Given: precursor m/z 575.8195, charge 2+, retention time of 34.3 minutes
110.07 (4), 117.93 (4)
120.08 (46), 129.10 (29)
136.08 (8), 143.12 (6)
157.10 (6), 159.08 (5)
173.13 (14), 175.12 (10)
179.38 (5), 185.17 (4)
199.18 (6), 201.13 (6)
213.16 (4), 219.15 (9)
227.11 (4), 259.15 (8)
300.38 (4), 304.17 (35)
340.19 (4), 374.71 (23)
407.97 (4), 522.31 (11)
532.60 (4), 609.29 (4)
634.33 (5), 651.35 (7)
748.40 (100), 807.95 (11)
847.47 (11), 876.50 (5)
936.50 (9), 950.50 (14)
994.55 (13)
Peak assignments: 175.12 [y1] | 522.31 [y4] | 651.35 [y5] | 748.40 [y6] | 374.71 [y6++] | 847.47 [y7] | 994.55 [y8] | 157.10 [b2] | 304.17 [b3] | 634.33 [y5-NH3] | 129.10 [a2] | 340.19 [internal PEL] | 120.08 [immonium F]
First choice: GVFVPELFSR (firm, 99%)
Calculated mass: 1149.6182 Da | Bond coverage: 6 of 9 | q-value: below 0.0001 | Stretches of unproven order: G1-V2, L7-S9

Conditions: Species: Acididesulfobacillus acetoxydans. Acididesulfobacillus acetoxydans, an acidophilic sulfate reducer, was grown with nitrate or sulfate as electron acceptor to find enzymes of dissimilatory nitrate reduction to ammonium. Comparative proteomics of four biological replicates per condition was performed. Recorded for this sample: strain: DSM 29876; material: cells; medium: anoxic basal medium with glycerol and yeast extract; time: mid-exponential phase; treatment: nitrate as electron acceptor (20 mM nitrate). Protease: trypsin. These are HCD spectra acquired on Orbitrap Exploris 480.